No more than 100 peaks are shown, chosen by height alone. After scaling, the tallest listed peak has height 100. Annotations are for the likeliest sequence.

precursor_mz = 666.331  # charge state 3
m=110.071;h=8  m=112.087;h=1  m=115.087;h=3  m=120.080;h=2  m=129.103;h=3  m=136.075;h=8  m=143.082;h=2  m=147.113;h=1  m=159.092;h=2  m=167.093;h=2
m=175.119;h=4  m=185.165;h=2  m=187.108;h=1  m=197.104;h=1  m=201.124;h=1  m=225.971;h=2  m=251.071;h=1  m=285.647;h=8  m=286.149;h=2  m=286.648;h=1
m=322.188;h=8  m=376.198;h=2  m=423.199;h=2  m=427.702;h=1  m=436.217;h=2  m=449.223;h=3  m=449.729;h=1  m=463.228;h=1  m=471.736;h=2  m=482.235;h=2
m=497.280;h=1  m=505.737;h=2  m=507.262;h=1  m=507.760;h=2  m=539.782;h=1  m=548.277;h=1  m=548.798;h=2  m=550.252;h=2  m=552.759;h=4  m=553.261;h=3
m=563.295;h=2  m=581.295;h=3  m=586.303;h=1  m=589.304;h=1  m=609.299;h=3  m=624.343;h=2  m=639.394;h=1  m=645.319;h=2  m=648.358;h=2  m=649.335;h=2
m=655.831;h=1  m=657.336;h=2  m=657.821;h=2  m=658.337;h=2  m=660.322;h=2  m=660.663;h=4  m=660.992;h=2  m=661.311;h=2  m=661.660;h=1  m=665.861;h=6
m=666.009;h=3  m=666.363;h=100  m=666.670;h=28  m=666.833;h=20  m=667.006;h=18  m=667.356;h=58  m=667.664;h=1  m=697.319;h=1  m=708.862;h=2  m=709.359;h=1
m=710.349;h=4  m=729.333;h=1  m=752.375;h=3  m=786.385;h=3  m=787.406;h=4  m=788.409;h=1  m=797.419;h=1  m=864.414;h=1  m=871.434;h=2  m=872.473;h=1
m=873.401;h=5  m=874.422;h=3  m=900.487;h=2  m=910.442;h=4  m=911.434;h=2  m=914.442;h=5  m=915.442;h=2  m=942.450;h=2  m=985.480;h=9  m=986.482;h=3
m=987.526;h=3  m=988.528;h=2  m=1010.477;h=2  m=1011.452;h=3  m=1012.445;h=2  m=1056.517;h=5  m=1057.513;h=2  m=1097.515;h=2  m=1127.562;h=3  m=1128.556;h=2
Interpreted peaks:
* 175.12 = y1 +R
* 482.24 = y4 +SYG
* 581.30 = y5 +V
* 710.35 = y6 +E
* 873.40 = y7 +Y
* 1010.48 = y8 +H
* 505.74 = y8^2
* 1097.52 = y9 +S
* 864.41 = y14^2
* 624.34 = b5
* 787.41 = b6 +Y
* 900.49 = b7 +I
* 987.53 = b8 +S
* 708.86 = b11^2 +HYE
* 563.30 = y5-H2O
* 874.42 = b14-H2O^2
* 660.32 = precursor-H2O^3
* 660.66 = precursor-NH3^3
* 110.07 = immonium H
* 112.09 = immonium R-NH3
* 136.08 = immonium Y
* 660.99 = precursor-NH3^3+i
* 709.36 = b11^2+i
* 788.41 = b6+i
* 988.53 = b8+i
Putative peptide: RLPEQYISHYEVSYGR
How sure: 99%
Mods: none | Formula: C90H133N25O27 | Backbone bonds with an ion: 10 of 15 | Measured neutral mass: 1995.971 Da | Stretches of unproven order: R1-L2, P3-Q5, S13-G15

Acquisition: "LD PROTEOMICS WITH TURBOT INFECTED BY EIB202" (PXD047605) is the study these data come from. Sampled organism(s): Scophthalmus maximus. Experimental condition: material: liver lipid droplets; time: 48 hours post-injection; treatment: PBS injection (control). Digestion of the proteins employed trypsin. Spectra were recorded on Q Exactive HF using HCD fragmentation.